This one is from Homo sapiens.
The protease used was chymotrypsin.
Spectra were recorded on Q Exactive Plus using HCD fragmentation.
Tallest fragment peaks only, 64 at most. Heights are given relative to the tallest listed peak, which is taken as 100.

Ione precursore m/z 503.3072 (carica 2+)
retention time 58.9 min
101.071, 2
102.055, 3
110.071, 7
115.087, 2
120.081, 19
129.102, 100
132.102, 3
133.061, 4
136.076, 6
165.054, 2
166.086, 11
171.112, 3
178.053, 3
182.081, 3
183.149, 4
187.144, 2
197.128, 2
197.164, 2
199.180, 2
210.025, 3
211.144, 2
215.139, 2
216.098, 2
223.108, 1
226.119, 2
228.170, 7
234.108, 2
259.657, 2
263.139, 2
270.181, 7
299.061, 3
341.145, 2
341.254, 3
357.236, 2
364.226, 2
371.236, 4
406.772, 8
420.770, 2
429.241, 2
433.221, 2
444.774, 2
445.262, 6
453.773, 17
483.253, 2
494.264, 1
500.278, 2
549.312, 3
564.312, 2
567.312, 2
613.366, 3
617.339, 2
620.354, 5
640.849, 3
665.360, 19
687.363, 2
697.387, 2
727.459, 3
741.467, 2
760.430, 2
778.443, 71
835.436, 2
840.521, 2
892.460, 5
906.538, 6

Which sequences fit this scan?
- VKLTREIF (99%)

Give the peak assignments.
  102.055 immonium E
  120.081 immonium F
  166.086 y1+
  187.144 internal-LT-CO
  197.128 internal-LT-H2O
  211.144 b2-NH3+
  215.139 internal-LT
  228.170 b2+
  341.254 b3+
  364.226 b6++
  371.236 internal-LTR
  420.770 b7++
  445.262 y7-NH3++
  453.773 y7++
  500.278 internal-LTRE
  564.312 y4+
  665.360 y5+
  760.430 y6-H2O+
  778.443 y6+
  840.521 b7+
  906.538 y7+

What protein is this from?
Choline dehydrogenase, mitochondrial (CHDH, Q8NE62), residues 466 to 473.